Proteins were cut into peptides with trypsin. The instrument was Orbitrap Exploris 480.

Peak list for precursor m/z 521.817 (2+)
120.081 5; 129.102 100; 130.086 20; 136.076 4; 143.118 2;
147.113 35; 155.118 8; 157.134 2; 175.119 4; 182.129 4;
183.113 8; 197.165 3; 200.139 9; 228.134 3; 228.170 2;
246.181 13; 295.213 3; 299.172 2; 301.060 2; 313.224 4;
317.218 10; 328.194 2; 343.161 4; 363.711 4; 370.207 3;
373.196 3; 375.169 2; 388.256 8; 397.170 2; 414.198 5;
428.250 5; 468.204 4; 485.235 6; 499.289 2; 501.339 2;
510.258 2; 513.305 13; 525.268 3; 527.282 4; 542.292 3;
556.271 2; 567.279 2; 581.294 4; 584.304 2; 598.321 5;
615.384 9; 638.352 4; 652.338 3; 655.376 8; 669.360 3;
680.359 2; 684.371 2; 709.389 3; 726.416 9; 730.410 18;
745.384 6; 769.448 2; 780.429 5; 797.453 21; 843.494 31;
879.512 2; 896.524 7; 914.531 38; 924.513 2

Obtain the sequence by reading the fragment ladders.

Taking the precursor at m/z 521.817 with its charge of 2+, we get a neutral mass of 1041.619 Da.

From a start of water plus a proton (19.018), the y ions read from the C-terminal end:
y1 147.113: +128.095 = K
y2 246.181: +99.068 = V
y3 317.218: +71.037 = A
y4 388.256: +71.038 = A
y5 501.339: +113.083 = L/I
y6 615.384: +114.045 = N
y7 730.410: +115.026 = D
y8 843.494: +113.084 = L/I
y9 914.531: +71.037 = A
Gap from the last y ion to MH+: 128.10 = K

b ions read from the N-terminal end; the starting point is a proton (1.007):
b2 200.139: +199.132 = a gap (could be A + K, in either order)
b3 313.224: +113.085 = L/I
b4 428.250: +115.026 = D
b5 542.292: +114.042 = N
b6 655.376: +113.084 = L/I
b7 726.416: +71.040 = A
b8 797.453: +71.037 = A
b9 896.524: +99.071 = V
Step from the final b ion to the whole peptide (MH+ - H2O): 128.09 = K

The peptide KAIDNLAAVK is the match, with a theoretical mass of 1041.618 Da. The masses do not tell L from I, so that choice is not read from the ladders.

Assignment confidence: secure
Ion assignments:
129.102,y1-H2O
130.086,y1-NH3
147.113,y1
182.129,b2-H2O
183.113,b2-NH3
200.139,b2
228.134,NL internal
228.170,y2-H2O
246.181,y2
295.213,b3-H2O
299.172,NLA internal
313.224,b3
317.218,y3
328.194,b6(2+)
343.161,IDN internal
363.711,b7(2+)
370.207,NLAA internal
388.256,y4
414.198,AIDN internal
428.250,b4
501.339,y5
513.305,precursor-NH3(2+)
525.268,b5-NH3
542.292,b5
615.384,y6
638.352,b6-NH3
655.376,b6
709.389,b7-NH3
726.416,b7
730.410,y7
780.429,b8-NH3
797.453,b8
843.494,y8
896.524,b9
914.531,y9